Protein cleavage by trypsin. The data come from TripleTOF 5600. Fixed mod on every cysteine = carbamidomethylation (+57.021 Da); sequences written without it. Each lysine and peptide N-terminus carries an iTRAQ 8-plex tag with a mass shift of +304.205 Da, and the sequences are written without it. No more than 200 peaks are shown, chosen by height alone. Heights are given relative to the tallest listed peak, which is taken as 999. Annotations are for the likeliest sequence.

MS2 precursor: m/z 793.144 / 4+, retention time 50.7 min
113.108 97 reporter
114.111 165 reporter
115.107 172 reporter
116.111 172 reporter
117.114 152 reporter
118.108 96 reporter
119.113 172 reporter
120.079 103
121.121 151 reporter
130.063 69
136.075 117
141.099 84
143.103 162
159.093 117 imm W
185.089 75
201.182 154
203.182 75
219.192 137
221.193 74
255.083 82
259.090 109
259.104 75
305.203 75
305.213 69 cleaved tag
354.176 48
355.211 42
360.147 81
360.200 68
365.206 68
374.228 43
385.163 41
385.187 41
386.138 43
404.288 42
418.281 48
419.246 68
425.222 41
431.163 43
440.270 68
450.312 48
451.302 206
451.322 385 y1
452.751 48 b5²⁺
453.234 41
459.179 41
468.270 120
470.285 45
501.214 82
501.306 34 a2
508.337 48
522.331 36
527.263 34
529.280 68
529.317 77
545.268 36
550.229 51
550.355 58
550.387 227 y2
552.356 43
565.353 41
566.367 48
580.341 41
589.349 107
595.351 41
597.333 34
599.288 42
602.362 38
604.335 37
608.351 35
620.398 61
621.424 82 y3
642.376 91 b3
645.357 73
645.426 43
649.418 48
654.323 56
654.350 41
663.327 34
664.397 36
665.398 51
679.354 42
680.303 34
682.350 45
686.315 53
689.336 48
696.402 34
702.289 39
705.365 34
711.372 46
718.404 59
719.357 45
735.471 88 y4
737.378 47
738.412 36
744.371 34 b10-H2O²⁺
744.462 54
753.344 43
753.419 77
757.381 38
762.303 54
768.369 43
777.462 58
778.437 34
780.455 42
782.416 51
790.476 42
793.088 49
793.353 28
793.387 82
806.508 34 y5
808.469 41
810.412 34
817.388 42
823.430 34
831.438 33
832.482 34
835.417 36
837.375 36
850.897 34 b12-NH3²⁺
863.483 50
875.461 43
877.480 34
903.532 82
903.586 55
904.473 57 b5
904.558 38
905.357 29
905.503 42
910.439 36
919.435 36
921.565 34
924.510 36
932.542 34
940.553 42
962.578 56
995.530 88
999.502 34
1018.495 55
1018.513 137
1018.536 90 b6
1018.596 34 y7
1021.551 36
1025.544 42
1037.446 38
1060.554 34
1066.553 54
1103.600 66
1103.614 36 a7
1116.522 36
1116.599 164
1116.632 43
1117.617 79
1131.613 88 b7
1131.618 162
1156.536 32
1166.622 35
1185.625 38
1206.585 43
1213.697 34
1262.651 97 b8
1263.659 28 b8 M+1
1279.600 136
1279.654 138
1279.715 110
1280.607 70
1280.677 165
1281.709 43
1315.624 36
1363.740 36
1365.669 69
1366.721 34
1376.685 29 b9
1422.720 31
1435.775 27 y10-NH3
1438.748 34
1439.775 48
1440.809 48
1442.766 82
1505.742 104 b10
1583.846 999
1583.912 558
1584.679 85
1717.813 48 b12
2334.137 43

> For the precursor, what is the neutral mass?
In daltons, 3168.547, from (m/z − 1.00728) × 4.

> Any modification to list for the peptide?
No, none to report.

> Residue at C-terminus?
Lysine, written K.

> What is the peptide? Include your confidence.
SHLFDNIMNEPDFWTDPANAVK (confidence 99%)

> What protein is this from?
protein-serine/threonine phosphatase (Ahy_A03g014612, A0A445DY89), residues 84 to 105.

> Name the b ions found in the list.
b3, b5, b6, b7, b8, b9, b10 and b12.

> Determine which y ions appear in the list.
y1, y2, y3, y4, y5 and y7.